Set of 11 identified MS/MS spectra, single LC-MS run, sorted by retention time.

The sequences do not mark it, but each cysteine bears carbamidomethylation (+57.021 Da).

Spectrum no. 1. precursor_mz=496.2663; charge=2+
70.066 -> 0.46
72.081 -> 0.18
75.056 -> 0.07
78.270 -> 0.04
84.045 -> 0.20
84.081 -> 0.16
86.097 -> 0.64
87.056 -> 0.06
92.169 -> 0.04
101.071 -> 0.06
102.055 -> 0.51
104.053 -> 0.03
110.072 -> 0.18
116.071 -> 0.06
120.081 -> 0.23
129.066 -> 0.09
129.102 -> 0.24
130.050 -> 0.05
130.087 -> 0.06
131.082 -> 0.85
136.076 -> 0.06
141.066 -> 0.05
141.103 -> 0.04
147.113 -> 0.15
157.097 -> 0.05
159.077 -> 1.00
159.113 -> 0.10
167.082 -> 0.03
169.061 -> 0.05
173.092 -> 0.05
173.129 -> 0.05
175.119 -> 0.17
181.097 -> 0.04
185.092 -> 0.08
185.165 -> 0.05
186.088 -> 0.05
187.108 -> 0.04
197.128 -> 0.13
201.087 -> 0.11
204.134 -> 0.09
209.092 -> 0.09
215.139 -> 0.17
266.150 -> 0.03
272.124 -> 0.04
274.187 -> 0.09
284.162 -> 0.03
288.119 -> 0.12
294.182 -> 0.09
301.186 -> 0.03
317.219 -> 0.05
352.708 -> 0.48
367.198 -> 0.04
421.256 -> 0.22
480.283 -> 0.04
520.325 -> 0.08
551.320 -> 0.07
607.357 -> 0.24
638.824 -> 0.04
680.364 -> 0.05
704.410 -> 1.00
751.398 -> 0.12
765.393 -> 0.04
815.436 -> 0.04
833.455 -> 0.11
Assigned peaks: 704.41: y6 | 159.08: b2 | 131.08: a2 | 102.06: E immonium | 352.71: y6(2+) | 70.07: P immonium | 607.36: y5 | 120.08: F immonium | 421.26: y3 | 84.05: E-H2O immonium | 72.08: V immonium | 175.12: y1 | 288.12: b3 | 833.46: y7 | 201.09: int(AE) | 159.11: int(SV-CO) | 274.19: y2 | 185.09: int(PS) | 520.33: y4 | 157.10: int(PS-CO) | 141.07: b2-H2O | 173.09: int(AE-CO) | 815.44: y7-H2O | 187.11: int(SV) | 167.08: int(PS-H2O) | 266.15: int(PSV-H2O) | 284.16: int(PSV)
Call: SAEPSVFVR
How sure: 0.99
Molecular formula: C44H70N12O14
Explained intensity: 66%
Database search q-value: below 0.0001
Residues the ladder does not order: S1-A2

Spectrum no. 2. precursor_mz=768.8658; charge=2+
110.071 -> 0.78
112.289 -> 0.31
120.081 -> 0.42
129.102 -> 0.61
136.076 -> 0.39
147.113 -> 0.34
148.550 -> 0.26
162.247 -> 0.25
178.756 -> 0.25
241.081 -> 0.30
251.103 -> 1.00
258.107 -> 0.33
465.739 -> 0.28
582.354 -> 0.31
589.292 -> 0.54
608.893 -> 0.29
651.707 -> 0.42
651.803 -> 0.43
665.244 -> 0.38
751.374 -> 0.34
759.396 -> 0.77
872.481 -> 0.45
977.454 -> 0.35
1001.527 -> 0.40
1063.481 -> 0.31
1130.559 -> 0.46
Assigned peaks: 251.10: a2 | 759.40: y7 | 129.10: y1-H2O | 589.29: y5 | 1130.56: y10 | 872.48: y8 | 1001.53: y9 | 136.08: Y immonium | 665.24: b5 | 147.11: y1 | 258.11: int(QE)
Call: DYQEEIAVAQENK
How sure: 0.99
Molecular formula: C65H101N17O26
Explained intensity: 52%
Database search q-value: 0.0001
Residues the ladder does not order: D1-Q3, A7-V8, A9-N12

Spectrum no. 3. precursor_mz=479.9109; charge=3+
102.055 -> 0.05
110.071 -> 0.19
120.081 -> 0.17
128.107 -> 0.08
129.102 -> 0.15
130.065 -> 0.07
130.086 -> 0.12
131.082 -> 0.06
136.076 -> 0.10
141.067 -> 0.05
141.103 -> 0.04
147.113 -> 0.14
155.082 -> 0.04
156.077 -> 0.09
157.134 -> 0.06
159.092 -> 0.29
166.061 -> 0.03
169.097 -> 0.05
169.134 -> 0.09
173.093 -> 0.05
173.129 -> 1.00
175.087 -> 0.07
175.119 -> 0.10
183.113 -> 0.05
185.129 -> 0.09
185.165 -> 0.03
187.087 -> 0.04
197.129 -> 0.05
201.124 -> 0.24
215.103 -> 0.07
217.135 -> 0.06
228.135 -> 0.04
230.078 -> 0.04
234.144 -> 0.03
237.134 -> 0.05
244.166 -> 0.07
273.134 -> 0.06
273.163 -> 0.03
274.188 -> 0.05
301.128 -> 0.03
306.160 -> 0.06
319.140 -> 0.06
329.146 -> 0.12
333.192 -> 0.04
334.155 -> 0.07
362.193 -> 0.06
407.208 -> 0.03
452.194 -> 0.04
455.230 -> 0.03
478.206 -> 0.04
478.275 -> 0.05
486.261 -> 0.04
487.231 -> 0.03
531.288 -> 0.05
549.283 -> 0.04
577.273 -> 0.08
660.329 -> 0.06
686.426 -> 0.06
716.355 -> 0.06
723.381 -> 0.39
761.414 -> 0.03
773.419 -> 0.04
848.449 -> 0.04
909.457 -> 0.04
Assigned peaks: 173.13: a2 | 723.38: y6 | 159.09: W immonium | 201.12: b2 | 110.07: H immonium | 129.10: y1-H2O | 147.11: y1 | 329.15: int(VDN) | 130.09: y1-NH3 | 577.27: int(PENHV) | 215.10: int(VD) | 273.13: int(NW-CO) | 362.19: y6(2+) | 237.13: int(HV) | 102.06: E immonium | 183.11: b2-H2O | 478.21: int(PENH) | 230.08: int(DN) | 909.46: y7 | 301.13: int(NW) | 455.23: y7(2+)
Call: SIVDNWPENHVK
How sure: 0.90
Molecular formula: C64H96N18O20
Explained intensity: 57%
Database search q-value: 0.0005
Residues the ladder does not order: S1-I2, V3-N5, P7-V11

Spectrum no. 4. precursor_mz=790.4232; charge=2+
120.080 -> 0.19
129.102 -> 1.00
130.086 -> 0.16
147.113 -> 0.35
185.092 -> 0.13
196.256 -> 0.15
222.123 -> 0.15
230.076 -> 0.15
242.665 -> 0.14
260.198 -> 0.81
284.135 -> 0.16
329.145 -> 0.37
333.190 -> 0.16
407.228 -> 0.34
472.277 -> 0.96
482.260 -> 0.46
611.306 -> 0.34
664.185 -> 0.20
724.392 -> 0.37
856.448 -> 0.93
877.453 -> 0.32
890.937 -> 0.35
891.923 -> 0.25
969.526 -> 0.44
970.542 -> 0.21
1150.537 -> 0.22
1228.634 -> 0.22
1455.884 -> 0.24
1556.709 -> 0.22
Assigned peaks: 129.10: y1-H2O | 472.28: y4 | 856.45: y8 | 260.20: y2 | 482.26: b4 | 969.53: y9 | 724.39: b6 | 147.11: y1 | 611.31: b5 | 130.09: y1-NH3
Call: [-17.0265]-QLKEELGAQQPDLK
How sure: 0.90
Molecular formula: C69H114N18O24
Explained intensity: 58%
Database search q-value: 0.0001
Residues the ladder does not order: Q1-E4, G7-Q10, P11-D12

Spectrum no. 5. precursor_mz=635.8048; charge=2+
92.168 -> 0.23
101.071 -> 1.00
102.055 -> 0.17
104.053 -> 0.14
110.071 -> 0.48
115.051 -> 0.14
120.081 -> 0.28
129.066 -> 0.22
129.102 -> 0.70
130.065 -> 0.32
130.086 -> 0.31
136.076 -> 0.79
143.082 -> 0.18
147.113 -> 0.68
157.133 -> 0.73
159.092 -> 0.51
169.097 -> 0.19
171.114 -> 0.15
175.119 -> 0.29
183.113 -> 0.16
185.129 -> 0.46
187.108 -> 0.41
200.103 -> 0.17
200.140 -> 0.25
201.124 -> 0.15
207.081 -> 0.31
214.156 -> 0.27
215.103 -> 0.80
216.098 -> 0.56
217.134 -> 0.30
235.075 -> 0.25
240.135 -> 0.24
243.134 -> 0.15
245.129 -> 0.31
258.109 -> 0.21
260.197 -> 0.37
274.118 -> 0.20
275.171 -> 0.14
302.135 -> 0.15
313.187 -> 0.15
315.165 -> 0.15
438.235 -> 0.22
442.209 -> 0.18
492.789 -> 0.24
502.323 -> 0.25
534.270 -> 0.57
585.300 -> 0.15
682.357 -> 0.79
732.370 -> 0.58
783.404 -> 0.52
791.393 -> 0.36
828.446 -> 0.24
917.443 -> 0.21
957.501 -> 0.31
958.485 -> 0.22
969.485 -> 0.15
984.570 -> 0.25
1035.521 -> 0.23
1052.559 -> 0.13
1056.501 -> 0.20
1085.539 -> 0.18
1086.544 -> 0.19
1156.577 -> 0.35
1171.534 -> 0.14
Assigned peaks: 101.07: Q immonium | 215.10: b2 | 136.08: Y immonium | 682.36: y5 | 129.10: y1-H2O | 147.11: y1 | 783.40: y6 | 159.09: W immonium | 187.11: a2 | 130.09: y1-NH3 | 120.08: F immonium | 438.24: y3 | 302.14: b3 | 969.49: y7 | 585.30: y4 | 1171.53: y9 | 275.17: y2
Call: VDSWTPFYQK
How sure: 0.90
Molecular formula: C61H83N13O17
Explained intensity: 38%
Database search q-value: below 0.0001
Residues the ladder does not order: none
Further peaks fit a co-eluting peptide: TNVLGHLQQGGAPTPFDR, 3+, precursor 636.67. Ions: 175.12: y1 | 216.10: b2 | 315.17: b3 | 534.27: y4 | 732.37: y6 | 917.44: y9

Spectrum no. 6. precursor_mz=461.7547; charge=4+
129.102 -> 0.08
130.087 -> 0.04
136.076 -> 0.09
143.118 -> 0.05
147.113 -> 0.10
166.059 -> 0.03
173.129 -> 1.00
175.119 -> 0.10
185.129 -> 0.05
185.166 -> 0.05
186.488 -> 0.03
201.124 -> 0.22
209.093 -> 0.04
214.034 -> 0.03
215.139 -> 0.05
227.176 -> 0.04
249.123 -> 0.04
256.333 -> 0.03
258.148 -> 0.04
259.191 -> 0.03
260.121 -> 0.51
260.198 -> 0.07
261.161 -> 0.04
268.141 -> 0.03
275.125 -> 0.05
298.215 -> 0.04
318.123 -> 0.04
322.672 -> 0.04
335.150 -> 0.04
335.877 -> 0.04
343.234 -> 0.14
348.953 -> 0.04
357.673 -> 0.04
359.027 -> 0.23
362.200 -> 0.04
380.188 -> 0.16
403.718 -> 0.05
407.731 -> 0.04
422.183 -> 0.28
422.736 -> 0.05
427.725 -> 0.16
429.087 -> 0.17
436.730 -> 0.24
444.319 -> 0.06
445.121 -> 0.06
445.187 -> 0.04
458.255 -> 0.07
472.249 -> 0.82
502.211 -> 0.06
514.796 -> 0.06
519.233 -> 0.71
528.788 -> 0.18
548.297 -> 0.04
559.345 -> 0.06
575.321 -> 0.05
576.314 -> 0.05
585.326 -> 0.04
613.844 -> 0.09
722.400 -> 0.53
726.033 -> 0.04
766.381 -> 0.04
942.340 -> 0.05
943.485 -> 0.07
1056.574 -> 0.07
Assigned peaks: 173.13: int(SL-CO) | 472.25: b8(2+) | 519.23: y4 | 260.12: y4(2+) | 422.18: y3 | 436.73: b7(2+) | 201.12: int(SL) | 528.79: b9(2+) | 380.19: b6(2+) | 427.73: b7-H2O(2+) | 175.12: y1 | 613.84: b11(2+) | 1056.57: b9 | 943.49: b8 | 502.21: y4-NH3 | 185.13: int(LA) | 275.13: b2 | 335.15: y2 | 298.22: int(LAL) | 585.33: b10(2+) | 318.12: y2-NH3 | 227.18: int(LL) | 261.16: int(FL) | 268.14: b4(2+)
Call: HHFLHSLALLGVPSCR
How sure: 0.99
Molecular formula: C83H130N26O20S
Explained intensity: 64%
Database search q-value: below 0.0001
Residues the ladder does not order: F3-L4, H5-S6

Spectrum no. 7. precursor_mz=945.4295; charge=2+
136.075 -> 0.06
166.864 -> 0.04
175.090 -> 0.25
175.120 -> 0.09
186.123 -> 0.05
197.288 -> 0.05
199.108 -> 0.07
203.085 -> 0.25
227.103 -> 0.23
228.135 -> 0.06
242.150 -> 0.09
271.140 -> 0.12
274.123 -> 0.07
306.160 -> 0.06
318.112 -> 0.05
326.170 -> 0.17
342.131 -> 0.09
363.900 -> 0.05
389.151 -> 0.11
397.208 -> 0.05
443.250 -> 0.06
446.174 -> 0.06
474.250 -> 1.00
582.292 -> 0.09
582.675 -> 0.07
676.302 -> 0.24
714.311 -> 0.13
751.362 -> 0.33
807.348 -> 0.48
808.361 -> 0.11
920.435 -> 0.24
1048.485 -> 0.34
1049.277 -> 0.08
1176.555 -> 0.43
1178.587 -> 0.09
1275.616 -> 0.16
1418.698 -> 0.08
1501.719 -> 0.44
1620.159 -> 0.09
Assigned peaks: 474.25: y4 | 807.35: y7 | 1501.72: y13 | 1176.56: y10 | 1048.49: y9 | 751.36: y13(2+) | 175.09: a2 | 203.09: b2 | 920.44: y8 | 676.30: y6 | 227.10: int(PE) | 326.17: int(PEV) | 1275.62: y11 | 714.31: b7 | 389.15: b4 | 242.15: int(QI) | 342.13: int(DPE) | 175.12: y1 | 582.29: int(PEVQQ) | 199.11: int(PE-CO) | 274.12: b3 | 306.16: y2 | 228.14: int(VQ) | 318.11: int(MAD)
Call: AMADPEVQQIMSDPAMR
How sure: 0.99
Molecular formula: C77H128N22O27S3
Explained intensity: 84%
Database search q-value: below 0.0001
Residues the ladder does not order: A1-M2, P5-E6, S12-D13, P14-A15

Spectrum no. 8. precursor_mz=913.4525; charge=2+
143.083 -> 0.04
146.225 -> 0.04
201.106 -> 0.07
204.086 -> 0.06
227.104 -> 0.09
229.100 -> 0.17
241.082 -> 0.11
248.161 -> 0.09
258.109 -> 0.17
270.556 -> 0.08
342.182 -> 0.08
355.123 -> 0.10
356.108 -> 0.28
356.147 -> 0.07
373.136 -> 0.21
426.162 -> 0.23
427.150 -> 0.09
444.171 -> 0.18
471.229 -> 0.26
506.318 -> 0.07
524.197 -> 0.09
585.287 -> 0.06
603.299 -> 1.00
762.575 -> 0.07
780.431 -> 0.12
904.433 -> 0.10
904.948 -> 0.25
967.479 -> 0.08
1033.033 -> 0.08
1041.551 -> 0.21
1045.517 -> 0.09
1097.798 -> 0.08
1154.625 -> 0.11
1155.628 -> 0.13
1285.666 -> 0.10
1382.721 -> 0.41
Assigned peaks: 603.30: y5 | 1382.72: y12 | 356.11: b3-NH3 | 471.23: int(PMIE) | 904.95: parent-NH3(2+) | 426.16: b4-H2O | 1041.55: y9 | 373.14: b3 | 444.17: b4 | 229.10: int(PM) | 258.11: b2 | 1155.63: y10 13C | 1154.63: y10 | 241.08: b2-NH3 | 1285.67: y11 | 904.43: parent-H2O(2+) | 355.12: b3-H2O | 227.10: int(EP) | 427.15: b4-NH3 | 524.20: b5-NH3 | 248.16: y2 | 342.18: int(PMI) | 201.11: int(PM-CO) | 356.15: int(PEE) | 585.29: y5-H2O
Call: QEDAPMIEPLVPEETK
How sure: 0.99
Molecular formula: C79H128N18O29S
Explained intensity: 85%
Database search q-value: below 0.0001
Residues the ladder does not order: Q1-E2, E8-V11, P12-E14, T15-K16

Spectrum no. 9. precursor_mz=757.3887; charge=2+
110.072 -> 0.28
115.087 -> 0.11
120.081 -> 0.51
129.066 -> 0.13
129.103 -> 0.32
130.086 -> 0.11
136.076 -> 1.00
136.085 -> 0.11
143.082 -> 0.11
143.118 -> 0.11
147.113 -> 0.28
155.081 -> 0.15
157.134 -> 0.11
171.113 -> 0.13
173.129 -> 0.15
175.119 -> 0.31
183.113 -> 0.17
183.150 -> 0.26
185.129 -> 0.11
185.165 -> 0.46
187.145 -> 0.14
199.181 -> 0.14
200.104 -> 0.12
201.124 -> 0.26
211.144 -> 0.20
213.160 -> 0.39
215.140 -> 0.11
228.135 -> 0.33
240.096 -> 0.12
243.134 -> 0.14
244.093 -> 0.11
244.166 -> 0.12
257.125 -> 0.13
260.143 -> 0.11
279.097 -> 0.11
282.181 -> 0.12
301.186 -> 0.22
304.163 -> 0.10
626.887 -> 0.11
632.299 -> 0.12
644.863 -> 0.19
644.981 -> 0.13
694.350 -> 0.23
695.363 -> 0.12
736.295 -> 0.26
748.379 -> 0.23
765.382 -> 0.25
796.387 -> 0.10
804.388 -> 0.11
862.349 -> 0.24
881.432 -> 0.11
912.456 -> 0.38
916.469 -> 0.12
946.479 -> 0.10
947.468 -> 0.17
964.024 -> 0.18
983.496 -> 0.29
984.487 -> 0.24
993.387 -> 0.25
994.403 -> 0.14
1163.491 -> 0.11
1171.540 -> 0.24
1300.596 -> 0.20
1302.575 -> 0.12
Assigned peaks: 120.08: F immonium | 185.17: a2 | 213.16: b2 | 912.46: y8 | 175.12: y1 | 983.50: y9 | 765.38: y7 | 1171.54: y11 | 748.38: b7 | 694.35: y6 | 1300.60: y12 | 304.16: y2
Call: VLEGMAFAGFVSER picked at isotope +1
How sure: 0.90
Molecular formula: C68H105N17O20S
Explained intensity: 28%
Residues the ladder does not order: V1-L2, G4-M5, G9-S12

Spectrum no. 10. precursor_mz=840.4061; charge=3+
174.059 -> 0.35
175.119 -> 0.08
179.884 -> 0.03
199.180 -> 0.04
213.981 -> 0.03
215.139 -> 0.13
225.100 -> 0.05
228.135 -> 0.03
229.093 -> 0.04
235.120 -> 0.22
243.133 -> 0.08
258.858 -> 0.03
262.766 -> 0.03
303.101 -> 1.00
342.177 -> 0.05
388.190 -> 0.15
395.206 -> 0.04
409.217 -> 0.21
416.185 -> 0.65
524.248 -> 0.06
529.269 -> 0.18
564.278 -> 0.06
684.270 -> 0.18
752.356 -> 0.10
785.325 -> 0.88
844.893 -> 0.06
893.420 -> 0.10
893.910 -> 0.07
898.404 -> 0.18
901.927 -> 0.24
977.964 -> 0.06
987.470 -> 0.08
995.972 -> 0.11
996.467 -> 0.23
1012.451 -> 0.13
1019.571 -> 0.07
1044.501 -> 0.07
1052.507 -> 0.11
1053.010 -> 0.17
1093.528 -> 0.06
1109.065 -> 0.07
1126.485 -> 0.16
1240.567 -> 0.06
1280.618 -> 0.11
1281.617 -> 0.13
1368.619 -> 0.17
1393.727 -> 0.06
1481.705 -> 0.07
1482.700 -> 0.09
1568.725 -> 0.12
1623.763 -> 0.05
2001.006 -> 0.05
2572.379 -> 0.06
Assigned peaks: 303.10: b2 | 785.33: y6 | 416.19: b3 | 174.06: b1 | 901.93: y15(2+) | 996.47: y17(2+) 13C | 235.12: int(PH) | 409.22: y3 | 898.40: y7 | 529.27: b4 | 684.27: y5 | 1368.62: y11 | 1053.01: y18(2+) 13C | 1126.49: y9 | 388.19: a3 | 215.14: int(IT) | 1012.45: y8 | 1281.62: b11 13C | 1568.73: y13 | 1052.51: y18(2+) | 1280.62: b11 | 995.97: y17(2+) | 893.42: y15-NH3(2+) | 1482.70: y12 13C | 175.12: y1 | 243.13: int(EL) | 1481.71: y12 | 524.25: y4 | 844.89: y14-NH3(2+) | 564.28: int(PHSIE) | 342.18: int(INN) | 225.10: int(HS) | 229.09: int(NN) | 228.14: int(IN)
Call: [+42.0106]-MELLSTPHSIEINNITCDSFR
How sure: 0.99
Molecular formula: C107H171N29O37S2
Explained intensity: 86%
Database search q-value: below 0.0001
Residues the ladder does not order: S5-T6, P7-H8, S19-F20

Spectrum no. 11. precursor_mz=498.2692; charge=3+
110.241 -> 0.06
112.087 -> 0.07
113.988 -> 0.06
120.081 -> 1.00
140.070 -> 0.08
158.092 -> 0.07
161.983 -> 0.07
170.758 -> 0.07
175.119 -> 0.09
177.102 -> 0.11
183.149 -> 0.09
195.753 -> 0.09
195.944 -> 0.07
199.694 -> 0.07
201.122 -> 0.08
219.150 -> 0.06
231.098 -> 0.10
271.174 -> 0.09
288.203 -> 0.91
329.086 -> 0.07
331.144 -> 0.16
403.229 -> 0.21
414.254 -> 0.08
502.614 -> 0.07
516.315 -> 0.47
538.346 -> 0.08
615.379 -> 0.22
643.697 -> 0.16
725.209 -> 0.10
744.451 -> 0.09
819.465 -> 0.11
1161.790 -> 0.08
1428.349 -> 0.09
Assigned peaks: 120.08: F immonium | 288.20: y2 | 516.32: y4 | 615.38: y5 | 403.23: y3 | 331.14: int(CGL) | 819.47: y7 | 231.10: b2 | 271.17: y2-NH3 | 744.45: y6-H2O | 175.12: y1 | 158.09: y1-NH3 | 112.09: R-NH3 immonium
Call: TECGLLGFVLDLR
How sure: 0.99
Molecular formula: C66H109N17O20S
Explained intensity: 69%
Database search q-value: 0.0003
Residues the ladder does not order: T1-E2, C3-L6, G7-F8

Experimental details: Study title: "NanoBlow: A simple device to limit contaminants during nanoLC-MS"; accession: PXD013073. The sample is from Mus musculus. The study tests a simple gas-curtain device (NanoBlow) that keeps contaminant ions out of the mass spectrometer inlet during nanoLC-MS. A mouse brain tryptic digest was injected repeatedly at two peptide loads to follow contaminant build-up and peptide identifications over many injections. Sample details: material: brain tryptic digest; dose: 100 ng peptide injected. The proteins underwent trypsin digestion. The instrument was Q Exactive, and the fragmentation method was HCD.